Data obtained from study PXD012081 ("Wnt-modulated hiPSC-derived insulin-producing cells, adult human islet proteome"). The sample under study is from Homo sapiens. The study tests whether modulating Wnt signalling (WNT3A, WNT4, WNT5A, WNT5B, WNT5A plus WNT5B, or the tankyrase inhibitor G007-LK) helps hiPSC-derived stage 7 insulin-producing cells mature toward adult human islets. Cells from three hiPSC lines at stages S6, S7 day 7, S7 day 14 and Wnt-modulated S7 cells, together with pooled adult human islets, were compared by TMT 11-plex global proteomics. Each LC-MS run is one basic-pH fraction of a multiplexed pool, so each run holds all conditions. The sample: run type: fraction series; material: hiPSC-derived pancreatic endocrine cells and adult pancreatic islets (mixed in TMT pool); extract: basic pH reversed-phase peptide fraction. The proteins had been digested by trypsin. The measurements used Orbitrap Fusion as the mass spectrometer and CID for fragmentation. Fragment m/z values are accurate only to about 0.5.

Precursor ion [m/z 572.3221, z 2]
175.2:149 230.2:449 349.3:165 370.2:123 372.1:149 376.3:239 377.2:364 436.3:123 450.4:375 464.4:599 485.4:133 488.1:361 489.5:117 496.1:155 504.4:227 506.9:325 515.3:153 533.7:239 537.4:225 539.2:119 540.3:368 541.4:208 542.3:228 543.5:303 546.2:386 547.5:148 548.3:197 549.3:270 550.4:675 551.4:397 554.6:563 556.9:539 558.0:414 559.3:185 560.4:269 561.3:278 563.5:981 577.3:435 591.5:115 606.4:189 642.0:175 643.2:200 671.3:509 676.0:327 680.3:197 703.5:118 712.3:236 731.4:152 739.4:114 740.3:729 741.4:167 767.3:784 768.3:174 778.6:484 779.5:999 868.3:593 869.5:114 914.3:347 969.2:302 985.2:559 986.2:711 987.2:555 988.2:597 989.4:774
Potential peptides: {"[+229.1629]-FSLYQTR": "99%"}
Formula: C50[13C]4H83N12[15N]O14
Calculated mass: 1142.6287 Da
Bonds covered: 6 of 6
Protein match: Nesprin-2 (SYNE2, Q8WXH0)
Residues: 5732-5738
Peak labels: 175.2 y1 | 349.3 a1 | 377.2 b1 | 436.3 a2 | 464.4 b2 | 549.3 a3 | 559.3 b3-18 | 563.5 p-18^2+ | 577.3 b3 | 680.3 y5 | 740.3 b4 | 741.4 b4 M+1 | 767.3 y6 | 768.3 y6 M+1 | 868.3 b5